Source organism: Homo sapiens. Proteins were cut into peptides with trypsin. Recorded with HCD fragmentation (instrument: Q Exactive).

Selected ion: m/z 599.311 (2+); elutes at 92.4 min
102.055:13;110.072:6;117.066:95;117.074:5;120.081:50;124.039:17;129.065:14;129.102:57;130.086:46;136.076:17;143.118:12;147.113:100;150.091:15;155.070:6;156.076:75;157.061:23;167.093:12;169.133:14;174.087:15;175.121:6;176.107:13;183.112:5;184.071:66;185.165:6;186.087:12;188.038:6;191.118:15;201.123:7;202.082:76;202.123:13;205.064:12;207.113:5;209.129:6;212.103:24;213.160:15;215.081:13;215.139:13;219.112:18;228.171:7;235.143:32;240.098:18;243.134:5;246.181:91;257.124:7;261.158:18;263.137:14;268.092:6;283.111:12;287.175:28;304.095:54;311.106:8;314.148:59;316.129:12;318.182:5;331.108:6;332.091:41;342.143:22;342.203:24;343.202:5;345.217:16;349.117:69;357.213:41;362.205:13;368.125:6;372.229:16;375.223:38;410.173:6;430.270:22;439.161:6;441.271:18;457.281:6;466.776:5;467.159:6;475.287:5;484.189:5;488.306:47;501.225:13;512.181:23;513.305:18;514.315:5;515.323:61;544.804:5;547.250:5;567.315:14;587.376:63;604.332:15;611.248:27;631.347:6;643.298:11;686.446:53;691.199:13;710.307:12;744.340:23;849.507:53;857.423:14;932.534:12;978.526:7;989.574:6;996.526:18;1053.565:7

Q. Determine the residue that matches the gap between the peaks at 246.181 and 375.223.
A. A gap of 129.042 fits glutamate (E), residue mass 129.043.

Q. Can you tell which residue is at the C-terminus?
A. That is lysine (K).

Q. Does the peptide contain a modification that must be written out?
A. Yes, carbamidomethylation on the N-terminus and oxidation on M3.

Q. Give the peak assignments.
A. 102.055 is E immonium, 117.066 is a1, 129.102 is y1-H2O, 130.086 is y1-NH3, 136.076 is Y immonium, 147.113 is y1, 174.087 is a2, 184.071 is b2-H2O, 185.165 is int(VI-CO), 202.082 is b2, 205.064 is int(GM[Oxidation]), 213.160 is int(VI), 215.139 is int(IE-CO), 228.171 is y2-H2O, 235.143 is int(YV-CO), 243.134 is int(IE), 246.181 is y2, 263.137 is int(YV), 283.111 is int(M[Oxidation]Y-CO), 311.106 is int(M[Oxidation]Y), 331.108 is b3-H2O, 342.203 is int(VIE), 349.117 is b3, 357.213 is y3-H2O, 362.205 is int(YVV), 368.125 is int(GM[Oxidation]Y), 375.223 is y3, 410.173 is int(M[Oxidation]YV), 441.271 is int(VVIE), 475.287 is int(YVVI), 484.189 is a4, 488.306 is y4, 512.181 is b4, 547.250 is b5-CH4SO, 567.315 is prec-CH4SO(2+), 587.376 is y5, 611.248 is b5, 686.446 is y6, 849.507 is y7, 978.526 is y8-H2O, 1053.565 is y9

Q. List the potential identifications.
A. {"[Carbamidomethyl]-SGM[Oxidation]YVVIEVK": "90%"}

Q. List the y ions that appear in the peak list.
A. y1, y2, y3, y4, y5, y6, y7 and y9.

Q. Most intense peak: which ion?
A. m/z 147.113 is labelled y1, which refers to the last residue (K), charge 1+.

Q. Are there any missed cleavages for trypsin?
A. No.